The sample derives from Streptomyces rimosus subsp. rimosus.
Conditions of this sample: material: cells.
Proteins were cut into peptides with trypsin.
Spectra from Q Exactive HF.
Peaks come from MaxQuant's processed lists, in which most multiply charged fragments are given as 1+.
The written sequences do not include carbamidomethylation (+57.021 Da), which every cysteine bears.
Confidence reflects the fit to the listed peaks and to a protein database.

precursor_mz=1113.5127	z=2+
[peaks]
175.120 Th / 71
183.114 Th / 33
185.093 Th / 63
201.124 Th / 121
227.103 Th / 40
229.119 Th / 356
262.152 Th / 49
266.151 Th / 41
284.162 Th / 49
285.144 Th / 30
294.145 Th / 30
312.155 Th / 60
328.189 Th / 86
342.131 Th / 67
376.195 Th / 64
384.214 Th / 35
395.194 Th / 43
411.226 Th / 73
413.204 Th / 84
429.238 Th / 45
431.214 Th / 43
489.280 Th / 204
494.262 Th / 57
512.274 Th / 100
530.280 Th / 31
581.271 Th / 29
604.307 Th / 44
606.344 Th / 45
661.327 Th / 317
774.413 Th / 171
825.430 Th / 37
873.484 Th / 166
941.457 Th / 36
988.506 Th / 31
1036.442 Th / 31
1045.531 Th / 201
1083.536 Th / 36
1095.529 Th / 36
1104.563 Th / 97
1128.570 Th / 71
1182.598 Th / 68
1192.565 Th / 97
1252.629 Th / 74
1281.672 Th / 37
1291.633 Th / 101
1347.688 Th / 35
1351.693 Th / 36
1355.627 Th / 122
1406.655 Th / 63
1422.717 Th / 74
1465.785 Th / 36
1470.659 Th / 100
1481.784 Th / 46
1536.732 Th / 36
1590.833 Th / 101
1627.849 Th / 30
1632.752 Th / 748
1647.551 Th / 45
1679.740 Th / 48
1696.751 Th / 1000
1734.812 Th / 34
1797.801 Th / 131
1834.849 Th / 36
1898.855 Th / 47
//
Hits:
1. VEVTTPEDYM[Oxidation]GDVIGDINSR | confident
Modifications: oxidation on M10
Chemical formula: C93H148N24O37S
Monoisotopic mass: 2225.0158 Da
Matched intensity: 76%
Measured neutral mass: 2225.011 Da
Assignments:
  1696.751 y15
  1632.752 y15-64
  229.119 b2
  661.327 y6
  489.280 y4
  1045.531 y10
  774.413 y7
  873.484 y8
  1797.801 y16
  1355.627 y12
  201.124 a2
  1291.633 y12-64
  512.274 b5-18
  1470.659 y13
  1192.565 y11
  328.189 b3
  411.226 b4-18
  175.120 y1
  1128.570 y11-64
  342.131 PED internal
  376.195 y3
  1406.655 y13-64
  262.152 y2
  1679.740 y15-17
  1898.855 y17
  429.238 b4
  604.307 y5
  431.214 EVTT internal
  227.103 PE internal
  1834.849 y17-64
  988.506 y9
  530.280 b5